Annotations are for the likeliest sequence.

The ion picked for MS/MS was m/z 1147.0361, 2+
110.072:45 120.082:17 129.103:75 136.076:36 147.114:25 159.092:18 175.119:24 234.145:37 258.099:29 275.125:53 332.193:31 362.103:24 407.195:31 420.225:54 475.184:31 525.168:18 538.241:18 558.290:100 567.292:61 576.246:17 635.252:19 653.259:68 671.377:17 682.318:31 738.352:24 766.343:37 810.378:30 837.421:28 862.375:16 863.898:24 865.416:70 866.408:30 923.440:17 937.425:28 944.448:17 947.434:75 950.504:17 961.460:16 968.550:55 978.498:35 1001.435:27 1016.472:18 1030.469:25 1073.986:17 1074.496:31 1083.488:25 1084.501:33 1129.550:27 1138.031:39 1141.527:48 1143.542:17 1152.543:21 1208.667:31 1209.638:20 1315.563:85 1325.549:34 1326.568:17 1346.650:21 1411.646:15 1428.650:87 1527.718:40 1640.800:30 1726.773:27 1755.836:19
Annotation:
y1 +K	147.114
y2 +S	234.145
y3 +W	420.225
y4 +F	567.292
y5 +D	682.318
y6 +Q	810.378
y7 +H	947.434
y8 +H	1084.501
y9 +G	1141.527
y10 +C(+71.04)	1315.563
y11 +L	1428.650
y12 +V	1527.718
y13 +L	1640.800
y14 +D	1755.836
y16(2+) +DM	1001.435
b3 +KYD	407.195
b4 +M	538.241
b5 +D	653.259
b6 +L	766.343
b7 +V	865.416
b8 +L	978.498
b9 +C(+71.04)	1152.543
b11 +GH	1346.650
b14 +HQD	1726.773
b14(2+)	863.898
b15(2+) +F	937.425
b16(2+) +W	1030.469
b17(2+) +S	1073.986
y1-H2O	129.103
y11-NH3	1411.646
b5-H2O	635.252
b8-NH3	961.460
a6	738.352
a7	837.421
a8	950.504
precursor-H2O(2+)	1138.031
internal HH	275.125
internal DMD	362.103
internal DMDL	475.184
internal YDMD	525.168
immonium H	110.072
immonium F	120.082
immonium Y	136.076
immonium W	159.092
b17(2+) iso1	1074.496
Best hit: KYDMDLVLC(+71.04)GHHQDFWSK
Reliability: high
PTMs: propionamide on C9
Elemental formula: C103H149N27O29S2
Theoretical neutral mass: 2292.0456 Da
Bonds covered: 16 of 17
Observed mass: 2292.058 Da

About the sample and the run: The protease here was trypsin. Data were collected on Q Exactive.